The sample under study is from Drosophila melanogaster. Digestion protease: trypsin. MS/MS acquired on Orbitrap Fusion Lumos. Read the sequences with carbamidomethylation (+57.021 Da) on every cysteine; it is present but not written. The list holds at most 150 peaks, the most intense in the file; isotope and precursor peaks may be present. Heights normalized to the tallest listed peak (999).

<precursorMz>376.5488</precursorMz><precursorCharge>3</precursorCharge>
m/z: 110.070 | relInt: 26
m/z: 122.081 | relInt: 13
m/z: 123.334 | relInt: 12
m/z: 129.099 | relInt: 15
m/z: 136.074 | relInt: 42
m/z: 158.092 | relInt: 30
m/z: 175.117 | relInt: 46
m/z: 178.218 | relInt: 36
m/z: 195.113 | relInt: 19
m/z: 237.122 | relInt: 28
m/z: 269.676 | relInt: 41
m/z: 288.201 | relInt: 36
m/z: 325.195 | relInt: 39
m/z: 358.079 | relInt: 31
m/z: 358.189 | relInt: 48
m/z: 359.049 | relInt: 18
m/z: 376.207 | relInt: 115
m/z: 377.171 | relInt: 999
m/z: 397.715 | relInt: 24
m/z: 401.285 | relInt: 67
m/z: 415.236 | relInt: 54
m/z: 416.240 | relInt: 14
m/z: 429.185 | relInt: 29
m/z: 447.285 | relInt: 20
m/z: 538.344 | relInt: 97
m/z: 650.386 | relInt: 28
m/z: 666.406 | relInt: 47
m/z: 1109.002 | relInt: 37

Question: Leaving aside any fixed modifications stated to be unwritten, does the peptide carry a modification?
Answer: No, nothing to report.

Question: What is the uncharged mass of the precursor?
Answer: 1126.625 Da, where the mass equals 3 times (m/z − 1.00728).

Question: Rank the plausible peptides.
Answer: NALYQHIIR [very strong, 99%]

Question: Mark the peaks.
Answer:
- 110.070: immonium H
- 136.074: immonium Y
- 158.092: a2+
- 175.117: y1+
- 269.676: y4++
- 288.201: y2+
- 325.195: y5-NH3++
- 401.285: y3+
- 415.236: y6++
- 429.185: internal YQH
- 538.344: y4+
- 666.406: y5+

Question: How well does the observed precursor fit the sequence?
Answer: The expected m/z is 376.5489, making the error -0.1 ppm.